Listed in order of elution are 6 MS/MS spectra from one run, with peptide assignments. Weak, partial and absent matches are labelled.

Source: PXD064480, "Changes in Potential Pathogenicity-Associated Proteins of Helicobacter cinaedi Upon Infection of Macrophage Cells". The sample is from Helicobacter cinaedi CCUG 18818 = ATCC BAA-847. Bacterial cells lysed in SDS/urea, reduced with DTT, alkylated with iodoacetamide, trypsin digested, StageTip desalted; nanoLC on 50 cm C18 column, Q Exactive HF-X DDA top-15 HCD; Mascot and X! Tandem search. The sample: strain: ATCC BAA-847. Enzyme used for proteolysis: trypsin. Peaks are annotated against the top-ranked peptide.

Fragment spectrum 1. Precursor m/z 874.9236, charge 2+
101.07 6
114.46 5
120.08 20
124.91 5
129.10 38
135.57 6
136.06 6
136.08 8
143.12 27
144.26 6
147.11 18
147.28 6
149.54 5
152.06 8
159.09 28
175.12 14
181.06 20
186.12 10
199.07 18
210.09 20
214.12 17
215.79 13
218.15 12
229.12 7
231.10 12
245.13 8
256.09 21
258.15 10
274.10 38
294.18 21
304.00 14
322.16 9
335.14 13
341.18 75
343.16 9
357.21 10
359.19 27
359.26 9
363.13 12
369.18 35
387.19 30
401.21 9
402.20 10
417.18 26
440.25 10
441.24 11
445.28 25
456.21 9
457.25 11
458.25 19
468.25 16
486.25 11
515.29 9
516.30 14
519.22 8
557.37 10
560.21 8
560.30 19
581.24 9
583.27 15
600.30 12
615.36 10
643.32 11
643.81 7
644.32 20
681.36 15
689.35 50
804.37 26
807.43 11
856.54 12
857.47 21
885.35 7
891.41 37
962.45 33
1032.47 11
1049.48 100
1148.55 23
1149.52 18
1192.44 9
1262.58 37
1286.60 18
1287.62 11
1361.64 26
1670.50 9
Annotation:
147.11	y_1 +K
218.15	y_2 +A
445.28	y_4 +NL
560.30	y_5 +D
689.35	y_6 +E
804.37	y_7 +N[+0.9840]
891.41	y_8 +S
962.45	y_9 +A
1049.48	y_10 +S
1148.55	y_11 +V
1262.58	y_12 +N
1361.64	y_13 +V
274.10	b_3 +ESG
387.19	b_4 +I
486.25	b_5 +V
600.30	b_6 +N
129.10	y_1-H2O
199.07	b_2-H2O
256.09	b_3-H2O
369.18	b_4-H2O
468.25	b_5-H2O
583.27	b_6-NH3
681.36	b_7-H2O
359.19	a_4
186.12	VN-CO internal
214.12	VN internal
258.15	SGI internal
343.16	DNL internal
357.21	SGIV internal
Possible peptides:
- ESGIVNVSASN[+0.9840]EDNLAK selected as M+1 [0.90]
Share of listed intensity explained: 51%
Cleavages seen: 13 of 16

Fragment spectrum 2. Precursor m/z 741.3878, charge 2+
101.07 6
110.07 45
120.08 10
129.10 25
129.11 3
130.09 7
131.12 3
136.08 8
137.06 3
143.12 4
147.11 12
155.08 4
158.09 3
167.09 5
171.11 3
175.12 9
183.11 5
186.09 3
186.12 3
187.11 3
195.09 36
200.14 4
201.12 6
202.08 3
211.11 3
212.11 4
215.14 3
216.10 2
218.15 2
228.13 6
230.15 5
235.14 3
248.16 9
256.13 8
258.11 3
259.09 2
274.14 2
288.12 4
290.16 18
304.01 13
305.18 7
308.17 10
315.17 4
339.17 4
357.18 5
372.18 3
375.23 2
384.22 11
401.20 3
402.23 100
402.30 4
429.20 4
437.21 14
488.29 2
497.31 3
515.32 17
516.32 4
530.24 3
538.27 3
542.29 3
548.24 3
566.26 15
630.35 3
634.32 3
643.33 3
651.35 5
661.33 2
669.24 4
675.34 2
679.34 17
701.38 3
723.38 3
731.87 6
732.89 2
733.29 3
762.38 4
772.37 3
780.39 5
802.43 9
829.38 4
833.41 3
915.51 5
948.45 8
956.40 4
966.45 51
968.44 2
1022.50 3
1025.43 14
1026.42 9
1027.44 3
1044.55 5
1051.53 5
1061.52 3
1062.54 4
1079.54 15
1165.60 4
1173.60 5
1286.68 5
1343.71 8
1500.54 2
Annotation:
147.11	y_1 +K
248.16	y_2 +T
305.18	y_3 +G
402.23	y_4 +P
515.32	y_5 +I
630.35	y_6 +D
701.38	y_7 +A
802.43	y_8 +T
915.51	y_9 +I
1044.55	y_10 +E
1173.60	y_11 +E
1286.68	y_12 +L
1343.71	y_13 +G
195.09	b_2 +HG
308.17	b_3 +L
437.21	b_4 +E
566.26	b_5 +E
679.34	b_6 +I
780.39	b_7 +T
966.45	b_9 +AD
1079.54	b_10 +I
129.10	y_1-H2O
130.09	y_1-NH3
230.15	y_2-H2O
384.22	y_4-H2O
497.31	y_5-H2O
290.16	b_3-H2O
548.24	b_5-H2O
661.33	b_6-H2O
762.38	b_7-H2O
833.41	b_8-H2O
948.45	b_9-H2O
1061.52	b_10-H2O
167.09	a_2
651.35	a_6
1051.53	a_10
731.87	precursor-H2O(2+)
143.12	GL-CO internal
155.08	PG internal
171.11	GL internal
215.14	IT internal
256.13	PGT internal
259.09	EE internal
288.12	TAD internal
372.18	LEE internal
401.20	ITAD internal
429.20	GLEE internal
110.07	imm H
Possible peptides:
- HGLEEITADIPGTK selected as M+1 [0.99]
Share of listed intensity explained: 72%
Cleavages seen: 13 of 13
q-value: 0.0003

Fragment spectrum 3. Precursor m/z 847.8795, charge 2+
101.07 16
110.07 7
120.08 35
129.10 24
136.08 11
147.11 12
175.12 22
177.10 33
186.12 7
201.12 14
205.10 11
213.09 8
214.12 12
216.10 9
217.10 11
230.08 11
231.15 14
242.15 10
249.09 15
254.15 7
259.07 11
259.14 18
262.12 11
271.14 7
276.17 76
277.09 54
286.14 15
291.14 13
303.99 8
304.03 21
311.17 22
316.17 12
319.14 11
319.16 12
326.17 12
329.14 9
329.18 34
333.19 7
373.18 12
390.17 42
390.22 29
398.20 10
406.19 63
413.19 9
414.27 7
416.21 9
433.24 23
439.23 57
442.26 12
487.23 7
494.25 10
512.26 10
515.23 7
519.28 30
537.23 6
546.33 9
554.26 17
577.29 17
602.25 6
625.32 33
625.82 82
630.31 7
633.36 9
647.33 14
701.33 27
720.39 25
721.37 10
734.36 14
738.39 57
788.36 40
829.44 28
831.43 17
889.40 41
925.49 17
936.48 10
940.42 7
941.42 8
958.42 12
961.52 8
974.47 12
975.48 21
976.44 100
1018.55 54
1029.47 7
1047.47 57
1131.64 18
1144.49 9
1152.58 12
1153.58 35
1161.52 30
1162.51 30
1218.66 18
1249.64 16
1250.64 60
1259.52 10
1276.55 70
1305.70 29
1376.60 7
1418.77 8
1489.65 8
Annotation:
175.12	y_1 +R
276.17	y_2 +T
439.23	y_3 +Y
554.26	y_4 +D
701.33	y_5 +F
788.36	y_6 +S
889.40	y_7 +T
976.44	y_8 +S
1047.47	y_9 +A
1161.52	y_10 +N
1276.55	y_11 +N[+0.9840]
1489.65	y_14 +GGV
205.10	b_2 +GF
262.12	b_3 +G
319.14	b_4 +G
259.14	y_2-NH3
537.23	y_4-NH3
958.42	y_8-H2O
1029.47	y_9-H2O
1144.49	y_10-NH3
1259.52	y_11-NH3
515.23	b_6-H2O
177.10	a_2
291.14	a_4
214.12	GGV internal
329.14	VN[+0.9840]N internal
120.08	imm F
136.08	imm Y
Possible peptides:
- GFGGVN[+0.9840]NASTSFDYTR selected as M+1 [0.60]
- GFGGVNN[+0.9840]ASTSFDYTR selected as M+1 [0.30]

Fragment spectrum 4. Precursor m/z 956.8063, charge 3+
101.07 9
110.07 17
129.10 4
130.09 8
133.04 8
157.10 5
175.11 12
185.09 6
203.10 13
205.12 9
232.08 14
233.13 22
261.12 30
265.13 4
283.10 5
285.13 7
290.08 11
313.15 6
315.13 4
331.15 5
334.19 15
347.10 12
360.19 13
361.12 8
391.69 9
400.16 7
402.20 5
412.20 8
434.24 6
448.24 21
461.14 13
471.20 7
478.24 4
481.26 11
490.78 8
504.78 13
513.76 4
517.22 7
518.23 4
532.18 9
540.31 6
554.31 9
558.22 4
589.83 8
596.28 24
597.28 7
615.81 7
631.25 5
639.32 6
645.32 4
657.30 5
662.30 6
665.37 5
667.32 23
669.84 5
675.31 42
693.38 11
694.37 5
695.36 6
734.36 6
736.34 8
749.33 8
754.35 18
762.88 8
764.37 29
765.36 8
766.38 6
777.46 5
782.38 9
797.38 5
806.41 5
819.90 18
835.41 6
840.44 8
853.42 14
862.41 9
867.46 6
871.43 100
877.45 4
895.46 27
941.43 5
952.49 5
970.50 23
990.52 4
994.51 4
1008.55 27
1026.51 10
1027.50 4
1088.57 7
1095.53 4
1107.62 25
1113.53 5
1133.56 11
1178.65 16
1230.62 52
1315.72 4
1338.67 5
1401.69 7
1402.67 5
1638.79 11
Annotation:
205.12	y_2 +SV
675.31	y_6
871.43	y_8 +PV
970.50	y_9 +V
1133.56	y_10 +Y
1230.62	y_11 +P
615.81	y_11(2+)
1401.69	y_13 +GN
203.10	b_2 +TT
402.20	b_4 +QA
517.22	b_5 +N[+0.9840]
645.32	b_6 +K
782.38	b_7 +H
391.69	b_7(2+)
895.46	b_8 +I
448.24	b_8(2+)
1008.55	b_9 +I
504.78	b_9(2+)
1107.62	b_10 +V
554.31	b_10(2+)
1178.65	b_11 +A
589.83	b_11(2+)
669.84	b_12(2+) +C[+57.0215]
734.36	b_13(2+) +E
762.88	b_14(2+) +G
1638.79	b_15 +N
819.90	b_15(2+)
657.30	y_6-H2O
853.42	y_8-H2O
952.49	y_9-H2O
185.09	b_2-H2O
313.15	b_3-H2O
764.37	b_7-H2O
877.45	b_8-H2O
941.43	b_17-NH3(2+)
175.11	a_2
867.46	a_8
232.08	AC[+57.0215] internal
233.13	PY-CO internal
261.12	PY internal
285.13	HF internal
290.08	C[+57.0215]E internal
315.13	QAN[+0.9840] internal
334.19	PVH internal
347.10	C[+57.0215]EG internal
360.19	PYV internal
361.12	AC[+57.0215]E internal
400.16	HFD internal
461.14	C[+57.0215]EGN internal
471.20	HFDA internal
481.26	PVHF internal
596.28	PVHFD internal
667.32	PVHFDA internal
693.38	PYVPVH internal
101.07	imm Q
110.07	imm H
133.04	imm C(cam)
Possible peptides:
- TTQAN[+0.9840]KHIIVAC[+57.0215]EGNPYVPVHFDASV [0.98]
Share of listed intensity explained: 76%
Cleavages seen: 18 of 25
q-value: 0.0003

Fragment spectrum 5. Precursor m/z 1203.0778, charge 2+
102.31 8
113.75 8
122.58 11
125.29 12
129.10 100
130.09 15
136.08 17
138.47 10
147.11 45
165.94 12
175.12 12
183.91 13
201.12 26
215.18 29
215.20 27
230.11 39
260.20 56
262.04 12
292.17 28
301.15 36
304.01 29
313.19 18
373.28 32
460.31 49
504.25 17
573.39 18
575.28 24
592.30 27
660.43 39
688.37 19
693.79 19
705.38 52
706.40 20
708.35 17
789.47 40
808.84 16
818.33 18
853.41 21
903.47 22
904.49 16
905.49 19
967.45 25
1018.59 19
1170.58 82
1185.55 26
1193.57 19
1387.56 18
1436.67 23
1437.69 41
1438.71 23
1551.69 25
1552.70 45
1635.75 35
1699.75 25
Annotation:
147.11	y_1 +K
260.20	y_2 +L
373.28	y_3 +I
460.31	y_4 +S
573.39	y_5 +L
660.43	y_6 +S
789.47	y_7 +E
904.49	y_8 +D
1436.67	y_13
292.17	b_2 +KY
592.30	b_5 +TQA
705.38	b_6 +L
967.45	b_8 +M[+15.9949]D
693.79	b_12(2+)
129.10	y_1-H2O
130.09	y_1-NH3
504.25	b_4-NH3
575.28	b_5-NH3
688.37	b_6-NH3
1193.57	precursor-NH3(2+)
301.15	TQA internal
313.19	QAL internal
136.08	imm Y
905.49	y_8 M+1
Possible peptides:
- KYTQALM[+15.9949]DSGC[+57.0215]DLDESLSILK selected as M+2 [0.99]
Share of listed intensity explained: 52%
Cleavages seen: 13 of 20
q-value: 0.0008

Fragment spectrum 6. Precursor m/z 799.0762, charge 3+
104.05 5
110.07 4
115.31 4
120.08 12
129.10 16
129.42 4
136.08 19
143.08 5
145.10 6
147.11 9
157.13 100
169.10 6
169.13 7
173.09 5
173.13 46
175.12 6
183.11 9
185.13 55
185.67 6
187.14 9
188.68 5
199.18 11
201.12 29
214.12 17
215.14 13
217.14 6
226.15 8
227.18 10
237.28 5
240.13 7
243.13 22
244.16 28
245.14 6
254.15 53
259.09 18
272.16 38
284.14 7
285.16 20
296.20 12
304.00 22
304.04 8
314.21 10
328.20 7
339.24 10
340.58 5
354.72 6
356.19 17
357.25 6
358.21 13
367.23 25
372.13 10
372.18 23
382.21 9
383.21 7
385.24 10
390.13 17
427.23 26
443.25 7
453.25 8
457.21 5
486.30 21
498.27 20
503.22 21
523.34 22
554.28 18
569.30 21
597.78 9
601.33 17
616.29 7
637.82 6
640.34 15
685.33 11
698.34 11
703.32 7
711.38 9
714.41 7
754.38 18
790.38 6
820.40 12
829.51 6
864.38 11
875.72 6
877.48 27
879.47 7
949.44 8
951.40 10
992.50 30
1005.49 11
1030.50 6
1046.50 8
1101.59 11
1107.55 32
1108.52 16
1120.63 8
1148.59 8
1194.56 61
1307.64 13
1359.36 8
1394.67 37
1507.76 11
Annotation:
147.11	y_1 +K
244.16	y_2 +P
358.21	y_3 +N
486.30	y_4 +K
601.33	y_5 +D
714.41	y_6 +L
877.48	y_7 +Y
992.50	y_8 +D
1194.56	y_10 +SN[+0.9840]
597.78	y_10(2+)
1307.64	y_11 +I
1394.67	y_12 +S
1507.76	y_13 +L
754.38	y_13(2+)
1005.49	y_17(2+)
185.13	b_2 +AL
272.16	b_3 +S
385.24	b_4 +I
129.10	y_1-H2O
226.15	y_2-H2O
254.15	b_3-H2O
367.23	b_4-H2O
157.13	a_2
357.25	a_4
173.13	LS-CO internal
183.11	LS-H2O internal
199.18	II-CO internal
201.12	LS internal
215.14	IE-CO internal
227.18	II internal
243.13	IE internal
259.09	EE internal
296.20	LSI-H2O internal
314.21	LSI internal
372.18	IEE internal
390.13	EEM internal
503.22	IEEM internal
104.05	imm M
136.08	imm Y
Possible peptides:
- ALSIIEEMLSISN[+0.9840]DYLDKNPK selected as M+1 [0.90]
Share of listed intensity explained: 59%
Cleavages seen: 15 of 20